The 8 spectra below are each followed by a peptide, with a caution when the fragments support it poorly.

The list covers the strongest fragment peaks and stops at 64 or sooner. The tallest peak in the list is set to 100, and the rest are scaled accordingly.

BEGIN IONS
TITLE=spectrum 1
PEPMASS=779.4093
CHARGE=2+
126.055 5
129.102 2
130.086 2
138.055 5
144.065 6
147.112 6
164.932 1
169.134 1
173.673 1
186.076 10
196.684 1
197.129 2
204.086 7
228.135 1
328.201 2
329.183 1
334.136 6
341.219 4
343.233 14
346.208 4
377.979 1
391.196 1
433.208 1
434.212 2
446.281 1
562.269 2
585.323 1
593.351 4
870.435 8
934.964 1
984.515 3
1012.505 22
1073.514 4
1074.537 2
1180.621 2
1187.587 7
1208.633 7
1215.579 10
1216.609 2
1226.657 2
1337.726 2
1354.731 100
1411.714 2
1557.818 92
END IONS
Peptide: unidentified

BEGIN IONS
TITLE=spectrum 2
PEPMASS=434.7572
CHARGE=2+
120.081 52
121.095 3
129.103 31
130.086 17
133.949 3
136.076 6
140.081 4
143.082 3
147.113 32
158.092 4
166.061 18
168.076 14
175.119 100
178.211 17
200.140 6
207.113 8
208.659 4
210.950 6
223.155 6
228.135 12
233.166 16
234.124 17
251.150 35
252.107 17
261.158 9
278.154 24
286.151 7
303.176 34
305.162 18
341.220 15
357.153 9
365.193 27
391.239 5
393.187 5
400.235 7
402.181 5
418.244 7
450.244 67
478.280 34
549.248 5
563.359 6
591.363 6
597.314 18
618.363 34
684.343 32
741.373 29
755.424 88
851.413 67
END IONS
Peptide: LHNLLMK
Certainty: 0.85
Competing matches: none in contention
Precursor mass error: -0.2 ppm | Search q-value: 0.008 | Residues whose order the peaks leave open: none
Peak assignments: 755.424: y6, 251.150: b2, 618.363: y5, 478.280: b4, 147.113: y1, 129.103: y1-H2O, 365.193: b3, 278.154: y2, 130.086: y1-NH3, 341.220: int NLL, 223.155: a2, 591.363: b5, 391.239: y3

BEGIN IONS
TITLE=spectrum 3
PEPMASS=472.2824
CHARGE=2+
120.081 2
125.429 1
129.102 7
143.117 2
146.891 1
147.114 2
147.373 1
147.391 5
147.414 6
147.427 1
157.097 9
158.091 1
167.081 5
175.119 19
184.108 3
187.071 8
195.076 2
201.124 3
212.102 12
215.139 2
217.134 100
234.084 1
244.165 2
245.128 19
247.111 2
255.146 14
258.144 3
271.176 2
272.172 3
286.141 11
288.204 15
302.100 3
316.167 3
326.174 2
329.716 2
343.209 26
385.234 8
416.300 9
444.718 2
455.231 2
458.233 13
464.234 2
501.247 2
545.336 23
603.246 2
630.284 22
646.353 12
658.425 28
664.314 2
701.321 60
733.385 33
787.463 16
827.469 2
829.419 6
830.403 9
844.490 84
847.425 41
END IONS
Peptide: VGEIELKR
Certainty: 0.90
Competing matches: none in contention
Precursor mass error: +0.4 ppm | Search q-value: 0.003 | Residues whose order the peaks leave open: L6-K7
Peak assignments: 844.490: y7, 658.425: y5, 545.336: y4, 175.119: y1, 787.463: y6, 286.141: b3, 157.097: b2, 416.300: y3, 129.102: a2, 258.144: a3, 329.716: y5++, 827.469: y7-NH3, 158.091: y1-NH3

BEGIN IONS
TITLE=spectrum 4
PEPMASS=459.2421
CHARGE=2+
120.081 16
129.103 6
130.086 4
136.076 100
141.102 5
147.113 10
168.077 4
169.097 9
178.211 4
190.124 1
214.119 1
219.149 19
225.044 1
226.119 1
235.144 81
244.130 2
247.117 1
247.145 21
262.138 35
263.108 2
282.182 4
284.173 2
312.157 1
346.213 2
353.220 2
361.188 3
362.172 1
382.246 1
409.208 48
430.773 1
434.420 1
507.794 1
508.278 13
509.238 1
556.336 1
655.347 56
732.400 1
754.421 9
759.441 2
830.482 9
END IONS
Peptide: YVFVFDK
Certainty: 0.98
Competing matches: none in contention
Precursor mass error: +0.2 ppm | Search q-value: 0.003 | Residues whose order the peaks leave open: none
Peak assignments: 136.076: imm Y, 235.144: a2, 655.347: y5, 409.208: y3, 262.138: y2, 247.145: int VF, 219.149: int VF-CO, 120.081: imm F, 508.278: y4, 147.113: y1, 754.421: y6, 129.103: y1-H2O, 130.086: y1-NH3, 244.130: y2-H2O, 346.213: int VFV, 362.172: int VFD, 509.238: int FVFD

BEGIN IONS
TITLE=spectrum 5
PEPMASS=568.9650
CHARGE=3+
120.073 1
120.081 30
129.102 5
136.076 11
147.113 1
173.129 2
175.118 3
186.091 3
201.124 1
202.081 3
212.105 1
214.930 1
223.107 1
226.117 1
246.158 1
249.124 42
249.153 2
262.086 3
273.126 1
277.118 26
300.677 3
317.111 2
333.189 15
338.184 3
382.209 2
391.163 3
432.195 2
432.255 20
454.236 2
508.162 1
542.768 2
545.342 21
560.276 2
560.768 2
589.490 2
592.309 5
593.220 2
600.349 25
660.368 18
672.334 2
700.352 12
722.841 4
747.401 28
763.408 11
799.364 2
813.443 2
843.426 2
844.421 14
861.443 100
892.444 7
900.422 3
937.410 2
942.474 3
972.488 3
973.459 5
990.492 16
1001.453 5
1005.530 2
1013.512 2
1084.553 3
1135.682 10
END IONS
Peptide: VDKDELIEYPNNKK
Certainty: 0.90
Competing matches: none in contention
Precursor mass error: +0.1 ppm | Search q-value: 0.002 | Residues whose order the peaks leave open: V1-L6, P10-K13
Peak assignments: 600.349: y5, 700.352: b6, 763.408: y6, 136.076: imm Y, 892.444: y7, 129.102: y1-H2O, 942.474: b8, 300.677: y5++, 1005.530: y8, 382.209: y6++, 813.443: b7, 147.113: y1

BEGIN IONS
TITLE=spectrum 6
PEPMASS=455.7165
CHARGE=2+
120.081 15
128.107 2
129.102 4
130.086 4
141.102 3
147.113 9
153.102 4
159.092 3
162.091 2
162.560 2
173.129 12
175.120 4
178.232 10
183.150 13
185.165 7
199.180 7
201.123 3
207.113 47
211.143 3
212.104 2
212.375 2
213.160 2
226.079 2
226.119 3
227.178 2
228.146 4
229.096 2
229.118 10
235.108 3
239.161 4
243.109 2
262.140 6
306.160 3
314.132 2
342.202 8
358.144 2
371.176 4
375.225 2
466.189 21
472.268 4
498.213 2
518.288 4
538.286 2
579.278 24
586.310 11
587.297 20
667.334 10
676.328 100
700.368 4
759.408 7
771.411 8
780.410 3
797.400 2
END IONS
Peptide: SFPLC[Carbamidomethyl]MR
Certainty: 0.75
Competing matches: none in contention
Peak assignments: 676.328: y5, 207.113: a2, 579.278: y4, 466.189: y3, 120.081: imm F, 183.150: int PL-CO, 371.176: int PLC[Carbamidomethyl], 175.120: y1, 211.143: int PL, 235.108: b2, 306.160: y2

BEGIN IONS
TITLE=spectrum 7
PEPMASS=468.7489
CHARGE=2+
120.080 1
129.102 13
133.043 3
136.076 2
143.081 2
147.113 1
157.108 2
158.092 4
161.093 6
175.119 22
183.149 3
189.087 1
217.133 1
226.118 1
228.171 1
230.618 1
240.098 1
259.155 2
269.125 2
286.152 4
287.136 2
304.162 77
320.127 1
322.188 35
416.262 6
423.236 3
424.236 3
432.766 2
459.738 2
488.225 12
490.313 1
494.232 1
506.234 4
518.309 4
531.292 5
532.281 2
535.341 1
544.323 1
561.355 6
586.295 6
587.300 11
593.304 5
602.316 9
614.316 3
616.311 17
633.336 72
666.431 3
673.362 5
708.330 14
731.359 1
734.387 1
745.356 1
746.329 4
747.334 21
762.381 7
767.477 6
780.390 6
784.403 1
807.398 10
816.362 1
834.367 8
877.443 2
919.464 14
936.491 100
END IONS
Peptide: RFTLDER
Certainty: 0.90
Competing matches: none in contention
Precursor mass error: +0.8 ppm | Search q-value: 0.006 | Residues whose order the peaks leave open: F2-L4
Peak assignments: 936.491: precursor, 304.162: y2, 633.336: b5, 175.119: y1, 616.311: b5-NH3, 762.381: b6, 780.390: y6, 518.309: b4, 286.152: y2-H2O, 158.092: y1-NH3, 287.136: y2-NH3, 157.108: y1-H2O, 490.313: a4, 745.356: b6-NH3, 120.080: imm F, 734.387: a6

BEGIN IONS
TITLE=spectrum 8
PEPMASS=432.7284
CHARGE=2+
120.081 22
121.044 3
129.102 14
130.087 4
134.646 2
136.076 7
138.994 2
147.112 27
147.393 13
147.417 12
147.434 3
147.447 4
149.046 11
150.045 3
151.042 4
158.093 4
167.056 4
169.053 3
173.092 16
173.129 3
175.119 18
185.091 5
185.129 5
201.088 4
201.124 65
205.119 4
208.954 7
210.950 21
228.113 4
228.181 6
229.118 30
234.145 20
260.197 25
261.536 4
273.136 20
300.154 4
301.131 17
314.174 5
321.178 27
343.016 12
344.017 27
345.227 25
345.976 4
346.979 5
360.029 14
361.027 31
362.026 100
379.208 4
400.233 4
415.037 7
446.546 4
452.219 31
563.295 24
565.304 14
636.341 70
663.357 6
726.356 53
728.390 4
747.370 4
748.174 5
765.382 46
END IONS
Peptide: VEALMSSK
Certainty: 0.99
Competing matches: none in contention
Precursor mass error: -0.0 ppm | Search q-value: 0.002 | Residues whose order the peaks leave open: none
Peak assignments: 636.341: y6, 201.124: a2, 765.382: y7, 452.219: y4, 229.118: b2, 321.178: y3, 147.112: y1, 234.145: y2, 565.304: y5, 129.102: y1-H2O, 314.174: int EAL, 300.154: b3, 747.370: y7-H2O, 130.087: y1-NH3

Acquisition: Species listed for the study: Spodoptera frugiperda and Trichoplusia ni. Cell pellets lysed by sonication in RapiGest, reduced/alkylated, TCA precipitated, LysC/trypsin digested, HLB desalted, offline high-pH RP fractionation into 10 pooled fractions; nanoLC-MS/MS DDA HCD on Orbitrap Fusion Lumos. Digested with trypsin. Peaks come from MaxQuant's processed lists, in which most multiply charged fragments are given as 1+.